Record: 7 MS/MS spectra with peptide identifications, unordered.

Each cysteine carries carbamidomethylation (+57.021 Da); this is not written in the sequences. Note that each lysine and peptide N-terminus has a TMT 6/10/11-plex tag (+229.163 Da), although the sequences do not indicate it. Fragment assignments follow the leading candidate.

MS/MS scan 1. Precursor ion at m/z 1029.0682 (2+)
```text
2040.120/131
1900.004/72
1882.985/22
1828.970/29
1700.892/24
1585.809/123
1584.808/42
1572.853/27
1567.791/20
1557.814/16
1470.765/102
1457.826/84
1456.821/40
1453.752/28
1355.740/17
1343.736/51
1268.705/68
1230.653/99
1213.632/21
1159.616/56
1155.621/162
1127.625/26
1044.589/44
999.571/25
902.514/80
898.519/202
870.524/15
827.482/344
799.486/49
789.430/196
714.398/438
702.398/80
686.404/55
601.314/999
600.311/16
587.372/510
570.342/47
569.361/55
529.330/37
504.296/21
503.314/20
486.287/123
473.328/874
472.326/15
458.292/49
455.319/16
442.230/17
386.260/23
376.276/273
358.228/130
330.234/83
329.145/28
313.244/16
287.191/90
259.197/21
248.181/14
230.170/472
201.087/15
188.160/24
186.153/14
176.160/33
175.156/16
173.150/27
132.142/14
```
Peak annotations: 201.087 int(AE), 230.170 whole tag, 259.197 a1, 287.191 b1, 329.145 int(AEQ), 330.234 a2, 358.228 b2, 376.276 y1, 442.230 int(IAEQ), 455.319 y2-H2O, 458.292 a3, 473.328 y2, 486.287 b3, 569.361 y3-H2O, 570.342 y3-NH3, 587.372 y3, 601.314 b4, 686.404 a5, 702.398 y4, 714.398 b5, 789.430 y5, 799.486 a6, 827.482 b6, 870.524 a7, 898.519 b7, 902.514 y6, 1127.625 a9, 1155.621 b9, 1159.616 y8, 1213.632 y9-NH3, 1230.653 y9, 1268.705 b10, 1343.736 y10, 1355.740 b11, 1456.821 y11, 1470.765 b12, 1567.791 b13-NH3, 1584.808 b13
Suggested sequence: GAQDIIAEQISDNPK
Confidence: 99%
Mods: only the fixed ones
Backbone bonds with an ion: 13 of 14
Precursor neutral mass: 2056.122 Da

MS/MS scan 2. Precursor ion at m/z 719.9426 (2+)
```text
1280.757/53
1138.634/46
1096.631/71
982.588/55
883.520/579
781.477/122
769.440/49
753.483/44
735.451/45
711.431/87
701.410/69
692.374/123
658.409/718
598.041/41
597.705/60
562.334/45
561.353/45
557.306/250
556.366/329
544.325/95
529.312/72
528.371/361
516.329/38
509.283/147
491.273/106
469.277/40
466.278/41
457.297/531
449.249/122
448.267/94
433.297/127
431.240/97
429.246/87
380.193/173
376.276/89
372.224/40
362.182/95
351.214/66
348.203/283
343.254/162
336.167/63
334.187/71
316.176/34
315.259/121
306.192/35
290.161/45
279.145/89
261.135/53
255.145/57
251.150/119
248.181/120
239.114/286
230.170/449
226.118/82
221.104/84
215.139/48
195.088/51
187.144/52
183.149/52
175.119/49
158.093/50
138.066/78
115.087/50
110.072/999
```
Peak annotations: 226.118 int(PQ), 230.170 whole tag, 315.259 a1, 343.254 b1, 376.276 y1, 433.297 y2, 457.297 b2, 528.371 a3, 544.325 y3-NH3, 556.366 b3, 561.353 y3, 658.409 y4, 711.431 precursor-NH3 2+, 753.483 a5, 769.440 y5-NH3, 781.477 b5, 883.520 y6, 982.588 y7, 1096.631 y8
Suggested sequence: INVPQPQGK
Confidence: 99%
Mods: only the fixed ones
Backbone bonds with an ion: 7 of 8
Protein match: Carbamoyl phosphate synthase large chain (carB, P63739)
Location: 677-685
Organism: Staphylococcus aureus
Precursor neutral mass: 1437.871 Da

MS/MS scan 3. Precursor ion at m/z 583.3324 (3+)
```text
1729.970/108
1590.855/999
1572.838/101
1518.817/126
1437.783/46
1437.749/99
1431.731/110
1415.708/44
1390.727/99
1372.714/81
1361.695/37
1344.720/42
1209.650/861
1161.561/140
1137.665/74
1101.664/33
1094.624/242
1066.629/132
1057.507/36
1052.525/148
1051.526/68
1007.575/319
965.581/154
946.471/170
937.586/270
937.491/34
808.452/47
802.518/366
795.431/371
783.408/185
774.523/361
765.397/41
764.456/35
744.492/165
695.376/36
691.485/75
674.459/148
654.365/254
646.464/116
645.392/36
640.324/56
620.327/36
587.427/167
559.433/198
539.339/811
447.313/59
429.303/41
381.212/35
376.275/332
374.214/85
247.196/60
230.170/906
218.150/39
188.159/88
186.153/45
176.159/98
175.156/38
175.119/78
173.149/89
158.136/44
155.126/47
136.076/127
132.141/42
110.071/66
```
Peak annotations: 136.076 immonium Y, 230.170 whole tag, 376.275 y1, 539.339 y2, 559.433 a1, 587.427 b1, 646.464 a2, 654.365 y3, 674.459 b2, 765.397 y4-H2O, 774.523 a3, 783.408 y4, 802.518 b3, 937.586 a4, 946.471 y5, 965.581 b4, 1057.507 y6-NH3, 1066.629 a5, 1094.624 b5, 1161.561 y7, 1209.650 b6, 1344.720 a7, 1372.714 b7
Suggested sequence: KSQYEDYK
Confidence: 99%
Mods: only the fixed ones
Backbone bonds with an ion: 7 of 7
Precursor neutral mass: 1746.975 Da

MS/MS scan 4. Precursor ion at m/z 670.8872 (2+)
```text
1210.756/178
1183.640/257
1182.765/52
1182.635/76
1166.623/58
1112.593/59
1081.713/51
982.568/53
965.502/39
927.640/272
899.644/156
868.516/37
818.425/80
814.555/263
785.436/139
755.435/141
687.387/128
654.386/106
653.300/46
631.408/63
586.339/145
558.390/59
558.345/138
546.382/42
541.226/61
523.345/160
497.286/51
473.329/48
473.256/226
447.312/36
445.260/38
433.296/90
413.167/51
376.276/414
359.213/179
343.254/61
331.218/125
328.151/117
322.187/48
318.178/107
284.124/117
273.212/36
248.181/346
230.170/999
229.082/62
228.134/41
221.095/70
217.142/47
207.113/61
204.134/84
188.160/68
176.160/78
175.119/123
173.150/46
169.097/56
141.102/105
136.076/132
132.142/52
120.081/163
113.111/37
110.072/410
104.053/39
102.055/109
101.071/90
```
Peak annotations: 102.055 immonium E, 104.053 immonium M, 120.081 immonium F, 230.170 whole tag, 331.218 a1, 359.213 b1, 376.276 y1, 445.260 a2, 473.256 b2, 523.345 y2, 558.345 a3, 586.339 b3, 654.386 y3, 687.387 b4, 755.435 y4, 818.425 b5, 868.516 y5, 965.502 b6, 982.568 y6
Suggested sequence: ENITMFK
Confidence: 99%
Mods: only the fixed ones
Backbone bonds with an ion: 6 of 6
Precursor neutral mass: 1339.760 Da

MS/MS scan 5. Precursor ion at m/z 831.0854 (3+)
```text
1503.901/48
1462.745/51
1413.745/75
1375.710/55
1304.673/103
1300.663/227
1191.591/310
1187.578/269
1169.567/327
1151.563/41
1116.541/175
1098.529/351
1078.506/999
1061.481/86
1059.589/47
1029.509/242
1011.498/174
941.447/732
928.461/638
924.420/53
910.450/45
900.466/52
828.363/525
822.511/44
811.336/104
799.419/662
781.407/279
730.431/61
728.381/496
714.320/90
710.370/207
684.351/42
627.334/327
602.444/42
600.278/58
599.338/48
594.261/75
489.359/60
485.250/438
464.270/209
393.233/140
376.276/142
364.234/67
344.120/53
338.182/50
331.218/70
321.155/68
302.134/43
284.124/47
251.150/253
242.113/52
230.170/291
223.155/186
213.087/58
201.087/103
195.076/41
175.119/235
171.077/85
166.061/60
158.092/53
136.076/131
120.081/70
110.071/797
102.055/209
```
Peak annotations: 102.055 immonium E, 110.071 immonium H, 120.081 immonium F, 136.076 immonium Y, 158.092 y1-NH3, 175.119 y1, 201.087 int(AE), 223.155 int(IH-CO), 230.170 whole tag, 251.150 int(IH), 284.124 int(TAE-H2O), 302.134 int(TAE), 321.155 y2-NH3, 338.182 y2, 344.120 int(NND), 364.234 int(LIH), 393.233 b1, 464.270 b2, 485.250 y3, 599.338 a3, 600.278 y4, 627.334 b3, 710.370 b4-H2O, 714.320 y5, 728.381 b4, 781.407 b5-H2O, 799.419 b5, 811.336 y6-NH3, 828.363 y6, 900.466 a6, 910.450 b6-H2O, 924.420 y7-NH3, 928.461 b6, 941.447 y7, 1011.498 b7-H2O, 1029.509 b7, 1061.481 y8-NH3, 1078.506 y8, 1098.529 b8-H2O, 1116.541 b8, 1169.567 b9-H2O, 1187.578 b9, 1191.591 y9, 1300.663 b10, 1304.673 y10, 1375.710 y11, 1413.745 b11, 1462.745 y12
Suggested sequence: YAYTAETSALIHLNNDFYR
Confidence: 99%
Mods: only the fixed ones
Backbone bonds with an ion: 18 of 18
Protein match: Poly(ribitol-phosphate) beta-N-acetylglucosaminyltransferase TarS (tarS, A0A0H3JPC6)
Location: 454-472
Organism: Staphylococcus aureus
Precursor neutral mass: 2490.234 Da

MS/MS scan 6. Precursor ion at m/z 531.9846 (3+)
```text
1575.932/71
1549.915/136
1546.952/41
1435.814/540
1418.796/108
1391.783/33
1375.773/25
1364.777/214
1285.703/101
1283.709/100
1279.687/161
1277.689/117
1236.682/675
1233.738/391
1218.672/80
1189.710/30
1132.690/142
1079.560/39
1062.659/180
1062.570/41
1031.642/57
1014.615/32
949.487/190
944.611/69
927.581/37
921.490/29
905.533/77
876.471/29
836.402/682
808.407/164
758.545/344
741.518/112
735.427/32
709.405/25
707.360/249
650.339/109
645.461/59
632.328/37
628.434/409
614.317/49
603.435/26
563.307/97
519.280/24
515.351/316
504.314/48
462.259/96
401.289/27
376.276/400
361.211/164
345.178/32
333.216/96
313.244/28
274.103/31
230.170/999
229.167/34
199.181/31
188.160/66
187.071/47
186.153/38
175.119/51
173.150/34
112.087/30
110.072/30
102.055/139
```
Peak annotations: 102.055 immonium E, 112.087 immonium R-NH3, 187.071 int(GE), 230.170 whole tag, 274.103 int(SGE), 333.216 a1, 361.211 b1, 376.276 y1, 462.259 b2, 515.351 y2-NH3, 563.307 b3, 628.434 y3-NH3, 632.328 b4-H2O, 645.461 y3, 650.339 b4, 707.360 b5, 741.518 y4-NH3, 758.545 y4, 808.407 a6, 836.402 b6, 921.490 a7, 927.581 y6-NH3, 944.611 y6, 949.487 b7, 1014.615 y7-NH3, 1031.642 y7, 1062.570 b8, 1132.690 y8, 1218.672 b9, 1233.738 y9
Suggested sequence: MTTSGEIIRK
Confidence: 99%
Mods: only the fixed ones
Backbone bonds with an ion: 9 of 9
Precursor neutral mass: 1592.932 Da

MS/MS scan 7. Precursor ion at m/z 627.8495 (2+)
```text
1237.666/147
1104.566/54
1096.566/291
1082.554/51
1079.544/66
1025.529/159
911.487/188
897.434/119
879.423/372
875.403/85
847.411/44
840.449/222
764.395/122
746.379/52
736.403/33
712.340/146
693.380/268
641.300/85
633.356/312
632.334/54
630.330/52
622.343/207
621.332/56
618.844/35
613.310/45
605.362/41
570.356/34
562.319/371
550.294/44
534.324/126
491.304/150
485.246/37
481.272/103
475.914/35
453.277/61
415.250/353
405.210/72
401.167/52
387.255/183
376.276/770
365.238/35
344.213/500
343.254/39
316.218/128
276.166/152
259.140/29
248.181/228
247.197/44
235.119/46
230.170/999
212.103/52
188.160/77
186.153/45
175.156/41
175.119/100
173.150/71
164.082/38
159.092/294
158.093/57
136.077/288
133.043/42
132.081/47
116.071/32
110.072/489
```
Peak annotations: 230.170 whole tag, 316.218 a1, 344.213 b1, 376.276 y1, 387.255 a2, 415.250 b2, 491.304 y2, 534.324 a3, 562.319 b3, 605.362 a4, 618.844 precursor-H2O 2+, 622.343 y3, 633.356 b4, 693.380 y4, 736.403 a5, 746.379 b5-H2O, 764.395 b5, 840.449 y5, 879.423 b6, 911.487 y6
Suggested sequence: NAFAMDK
Confidence: 99%
Mods: only the fixed ones
Backbone bonds with an ion: 6 of 6
Precursor neutral mass: 1253.684 Da

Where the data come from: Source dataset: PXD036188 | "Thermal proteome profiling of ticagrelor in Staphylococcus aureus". Sample source (organism): Staphylococcus aureus. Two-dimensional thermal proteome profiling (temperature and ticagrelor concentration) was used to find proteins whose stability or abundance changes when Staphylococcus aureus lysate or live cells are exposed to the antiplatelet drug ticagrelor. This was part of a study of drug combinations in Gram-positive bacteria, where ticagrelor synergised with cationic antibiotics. The peptides come from proteins digested with trypsin. Source instrument: Q Exactive.